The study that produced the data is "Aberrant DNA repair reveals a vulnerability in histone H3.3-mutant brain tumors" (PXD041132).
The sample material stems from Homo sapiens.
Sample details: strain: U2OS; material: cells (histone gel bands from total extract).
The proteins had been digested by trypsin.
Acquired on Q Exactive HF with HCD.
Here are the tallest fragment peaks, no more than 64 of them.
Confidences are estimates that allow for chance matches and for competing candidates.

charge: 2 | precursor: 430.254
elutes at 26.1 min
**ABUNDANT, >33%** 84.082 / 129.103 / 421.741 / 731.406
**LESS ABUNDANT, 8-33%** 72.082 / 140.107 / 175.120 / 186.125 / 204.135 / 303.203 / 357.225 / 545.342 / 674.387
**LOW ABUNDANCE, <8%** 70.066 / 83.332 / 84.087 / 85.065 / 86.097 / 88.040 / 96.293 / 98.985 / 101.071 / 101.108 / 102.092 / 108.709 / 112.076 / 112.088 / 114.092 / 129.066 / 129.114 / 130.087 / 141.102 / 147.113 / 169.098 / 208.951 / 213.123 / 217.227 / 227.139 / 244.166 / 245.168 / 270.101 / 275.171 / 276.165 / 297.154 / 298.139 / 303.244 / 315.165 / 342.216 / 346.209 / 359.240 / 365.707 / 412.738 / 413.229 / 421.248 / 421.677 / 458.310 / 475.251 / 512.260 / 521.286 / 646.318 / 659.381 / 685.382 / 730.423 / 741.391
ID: KGESVK[Propionyl]R, probability 0.90
Chemical formula: C36H66N12O12 | Monoisotopic mass: 858.4923 Da | Explained intensity: 61% | Neutral mass: 858.493 Da
Annotation:
* 72.082 = V immonium
* 84.082 = K-NH3 immonium
* 101.108 = a1+
* 112.088 = R-NH3 immonium
* 129.114 = R immonium
* 169.098 = b2-NH3+
* 175.120 = y1+
* 186.125 = b2+
* 297.154 = b3-H2O+
* 298.139 = b3-NH3+
* 315.165 = b3+
* 342.216 = y2-NH3+
* 359.240 = y2+
* 421.248 = prec-H2O++
* 421.741 = prec-NH3++
* 458.310 = y3+
* 545.342 = y4+
* 674.387 = y5+
* 685.382 = b6+
* 731.406 = y6+